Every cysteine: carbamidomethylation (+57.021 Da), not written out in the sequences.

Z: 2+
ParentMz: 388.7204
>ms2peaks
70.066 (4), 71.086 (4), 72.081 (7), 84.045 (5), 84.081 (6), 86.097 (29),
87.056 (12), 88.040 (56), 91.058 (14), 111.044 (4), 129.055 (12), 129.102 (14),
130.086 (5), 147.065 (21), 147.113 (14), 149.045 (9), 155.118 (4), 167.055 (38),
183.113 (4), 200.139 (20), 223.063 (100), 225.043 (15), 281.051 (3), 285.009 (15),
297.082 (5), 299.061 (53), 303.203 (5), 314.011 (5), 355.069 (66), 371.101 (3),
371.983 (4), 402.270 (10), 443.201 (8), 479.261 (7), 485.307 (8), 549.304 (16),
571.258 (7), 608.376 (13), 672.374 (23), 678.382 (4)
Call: NLM(ox)VGVK (high)
Modifications: oxidation on M3; Monoisotopic mass: 775.4262 Da; Cleavages seen: 4 of 6; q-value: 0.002
Annotation:
m/z 147.113: y1
m/z 303.203: y3
m/z 402.270: y4
m/z 549.304: y5
m/z 129.102: y1-H2O
m/z 130.086: y1-NH3
m/z 485.307: y5-CH4SO
m/z 87.056: a1
m/z 200.139: a2
m/z 72.081: V immonium
m/z 84.081: K-NH3 immonium
m/z 86.097: L/I immonium

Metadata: organism=Flavobacterium johnsoniae. Recorded for this sample: strain: CJ1827 (streptomycin-resistant derivative of ATCC 17061); material: cell lysate; medium: Casitone Yeast Extract (CYE); extract: anti-GFP co-immunoprecipitation after DSSO cross-linking. The proteins underwent trypsin digestion. Recorded on Q Exactive Plus. Peaks come from MaxQuant's processed lists, in which most multiply charged fragments are given as 1+.